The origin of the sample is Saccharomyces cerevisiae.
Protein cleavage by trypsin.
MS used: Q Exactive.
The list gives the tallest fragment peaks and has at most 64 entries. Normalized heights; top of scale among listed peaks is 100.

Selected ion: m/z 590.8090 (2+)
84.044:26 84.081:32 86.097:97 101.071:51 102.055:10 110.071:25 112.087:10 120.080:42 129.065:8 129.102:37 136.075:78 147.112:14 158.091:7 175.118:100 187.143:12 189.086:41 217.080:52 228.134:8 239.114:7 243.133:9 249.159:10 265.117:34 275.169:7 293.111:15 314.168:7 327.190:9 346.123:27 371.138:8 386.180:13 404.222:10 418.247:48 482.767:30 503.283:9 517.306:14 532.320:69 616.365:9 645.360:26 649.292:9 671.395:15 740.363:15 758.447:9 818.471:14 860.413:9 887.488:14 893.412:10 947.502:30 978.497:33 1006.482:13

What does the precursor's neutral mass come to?
Neutral mass = 2 × (m/z − 1.00728) = 1179.603 Da.

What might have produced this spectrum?
SEEFRPFIR - firm

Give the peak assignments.
- 84.04: immonium E-H2O
- 86.10: immonium L/I
- 102.06: immonium E
- 112.09: immonium R-NH3
- 120.08: immonium F
- 158.09: y1-NH3
- 175.12: y1
- 189.09: a2
- 217.08: b2
- 346.12: b3
- 418.25: y6^2+
- 482.77: y7^2+
- 532.32: y4
- 649.29: b5
- 671.40: y5-NH3
- 818.47: y6-NH3
- 893.41: b7
- 947.50: y7-NH3
- 978.50: a8
- 1006.48: b8
Likely interfering peptide: YEELQITAGR (2+, m/z 590.30): b2 293.11, y4 404.22, y5 517.31, y6 645.36, y7 758.45, y8 887.49